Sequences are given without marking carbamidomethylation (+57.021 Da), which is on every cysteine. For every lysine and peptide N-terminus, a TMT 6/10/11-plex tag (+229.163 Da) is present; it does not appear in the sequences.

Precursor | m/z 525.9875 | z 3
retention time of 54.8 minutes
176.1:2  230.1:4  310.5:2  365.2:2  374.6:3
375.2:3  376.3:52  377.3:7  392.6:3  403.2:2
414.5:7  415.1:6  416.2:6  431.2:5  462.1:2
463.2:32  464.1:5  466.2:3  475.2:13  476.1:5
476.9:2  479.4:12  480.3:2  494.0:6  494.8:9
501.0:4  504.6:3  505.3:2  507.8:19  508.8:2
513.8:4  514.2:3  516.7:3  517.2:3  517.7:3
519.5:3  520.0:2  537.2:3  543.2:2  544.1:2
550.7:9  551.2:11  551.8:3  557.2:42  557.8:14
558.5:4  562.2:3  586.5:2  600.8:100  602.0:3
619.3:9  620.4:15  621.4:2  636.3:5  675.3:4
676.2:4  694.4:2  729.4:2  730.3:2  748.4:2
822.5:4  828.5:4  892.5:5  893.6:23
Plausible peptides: {"SVAELVEGVSK": 0.99}
Modified residues: only the fixed ones
Elemental formula: C64[13C]8H124N14[15N]2O22
Calculated monoisotopic mass: 1574.9285 Da
Mass error: +7.7 ppm
Share of listed intensity explained: 56%
Bond coverage: 6 of 10
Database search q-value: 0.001
Protein's organism: Escherichia coli
Neutral mass: 1574.941 Da
Residues the ladder does not order: S1-L5
Peaks accounted for:
176.1:2[?]  230.1:4[?]  310.5:2[?]  365.2:2[?]  374.6:3[y5^2+]
375.2:3[?]  376.3:52[y1]  377.3:7[y1 iso1]  392.6:3[?]  403.2:2[?]
414.5:7[?]  415.1:6[?]  416.2:6[?]  431.2:5[?]  462.1:2[?]
463.2:32[y2]  464.1:5[y2 iso1]  466.2:3[?]  475.2:13[?]  476.1:5[?]
476.9:2[?]  479.4:12[b7^2+]  480.3:2[?]  494.0:6[?]  494.8:9[?]
501.0:4[?]  504.6:3[?]  505.3:2[?]  507.8:19[b8^2+]  508.8:2[?]
513.8:4[?]  514.2:3[?]  516.7:3[?]  517.2:3[?]  517.7:3[?]
519.5:3[?]  520.0:2[?]  537.2:3[?]  543.2:2[?]  544.1:2[?]
550.7:9[?]  551.2:11[?]  551.8:3[?]  557.2:42[b9^2+]  557.8:14[?]
558.5:4[?]  562.2:3[y3]  586.5:2[?]  600.8:100[b10^2+]  602.0:3[?]
619.3:9[y4]  620.4:15[?]  621.4:2[?]  636.3:5[?]  675.3:4[?]
676.2:4[?]  694.4:2[?]  729.4:2[b5]  730.3:2[?]  748.4:2[y5]
822.5:4[?]  828.5:4[b6]  892.5:5[?]  893.6:23[?]

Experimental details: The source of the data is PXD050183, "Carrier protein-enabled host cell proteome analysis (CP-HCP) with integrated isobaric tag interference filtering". Sample source (organism): Escherichia coli. Sample conditions: strain: DH5-alpha; material: cell lysate digest; medium: LB broth. Protein cleavage by trypsin. Fragmentation was carried out by CID, with Orbitrap Fusion as the instrument. Fragment m/z values are accurate only to about 0.5.